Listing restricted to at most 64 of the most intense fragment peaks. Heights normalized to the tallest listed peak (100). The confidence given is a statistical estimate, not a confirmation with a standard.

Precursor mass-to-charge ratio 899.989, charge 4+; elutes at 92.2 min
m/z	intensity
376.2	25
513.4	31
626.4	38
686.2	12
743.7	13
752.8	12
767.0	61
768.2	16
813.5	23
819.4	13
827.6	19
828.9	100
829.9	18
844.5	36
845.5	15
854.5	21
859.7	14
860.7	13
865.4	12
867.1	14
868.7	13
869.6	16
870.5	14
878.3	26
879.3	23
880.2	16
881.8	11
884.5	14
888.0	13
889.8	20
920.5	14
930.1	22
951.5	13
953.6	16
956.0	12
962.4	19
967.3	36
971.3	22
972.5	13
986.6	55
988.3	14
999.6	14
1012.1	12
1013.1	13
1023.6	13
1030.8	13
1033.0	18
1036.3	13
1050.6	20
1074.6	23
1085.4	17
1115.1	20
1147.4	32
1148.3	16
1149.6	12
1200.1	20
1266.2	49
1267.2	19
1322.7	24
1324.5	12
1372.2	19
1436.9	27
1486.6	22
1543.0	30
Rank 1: (tmt)-IC(nem)DFSN(-nh3)ASK(tmt)PQTIQESTGGIVEVLHK(tmt) [0.65]
Peak labels:
376.2  y(1)
513.4  y(2)
626.4  y(3)
686.2  b(3)
767.0  b(9)²⁺
813.5  y(13)²⁺
854.5  y(5)
920.5  y(15)²⁺ or b(5)
930.1  b(12)²⁺
953.6  y(6)
971.3  y(23)³⁺
986.6  b(13)²⁺
1033.0  y(17)²⁺
1050.6  b(14)²⁺
1115.1  b(15)²⁺
1149.6  b(16)-H2O²⁺
1200.1  b(17)-H2O²⁺
1266.2  b(19)²⁺
1322.7  b(20)²⁺
1372.2  b(21)²⁺
1436.9  b(22)²⁺
1486.6  b(23)²⁺
1543.0  b(24)²⁺

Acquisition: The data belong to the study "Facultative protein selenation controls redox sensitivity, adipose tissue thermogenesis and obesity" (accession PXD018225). This sample is of Mus musculus origin. Protease: trypsin. The mass spectrometer used was LTQ Orbitrap Velos, with CID as the fragmentation method. Low-resolution MS/MS; allow 0.5 m/z on fragment masses.